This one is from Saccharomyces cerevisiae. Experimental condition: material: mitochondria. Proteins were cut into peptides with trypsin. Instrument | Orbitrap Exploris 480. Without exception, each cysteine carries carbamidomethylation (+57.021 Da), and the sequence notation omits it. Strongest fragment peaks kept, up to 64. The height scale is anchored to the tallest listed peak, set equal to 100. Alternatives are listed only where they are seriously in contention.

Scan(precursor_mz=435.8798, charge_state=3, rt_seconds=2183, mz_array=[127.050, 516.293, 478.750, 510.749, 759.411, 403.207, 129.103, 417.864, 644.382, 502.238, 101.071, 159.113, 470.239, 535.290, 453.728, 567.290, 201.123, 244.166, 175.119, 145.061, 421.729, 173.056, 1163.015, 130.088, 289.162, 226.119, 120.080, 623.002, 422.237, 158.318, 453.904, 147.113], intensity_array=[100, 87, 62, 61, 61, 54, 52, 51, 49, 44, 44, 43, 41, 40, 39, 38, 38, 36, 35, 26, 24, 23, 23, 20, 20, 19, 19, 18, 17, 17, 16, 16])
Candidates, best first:
- GDLNM[Oxidation]DKINNR	secure
Modifications: oxidation on M5
Formula: C51H88N18O20S
Monoisotopic mass: 1304.6143 Da
Precursor error: +2.5 ppm
Matched intensity: 54%
Bonds covered: 9 of 10
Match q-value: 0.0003
Protein: Mitochondrial import inner membrane translocase subunit TIM16 (PAM16, P42949)
Location: 69-79
Taxon: Saccharomyces cerevisiae
Measured neutral mass: 1304.618 Da
Assigned peaks:
145.061	a_2+
173.056	b_2+
175.119	y_1+
289.162	y_2+
403.207	y_3+
421.729	y_7-CH4SO++
453.728	y_7++
478.750	y_8-CH4SO++
502.238	y_8-NH3++
510.749	y_8++
516.293	y_4+
535.290	y_9-CH4SO++
567.290	y_9++
644.382	y_5+
759.411	y_6+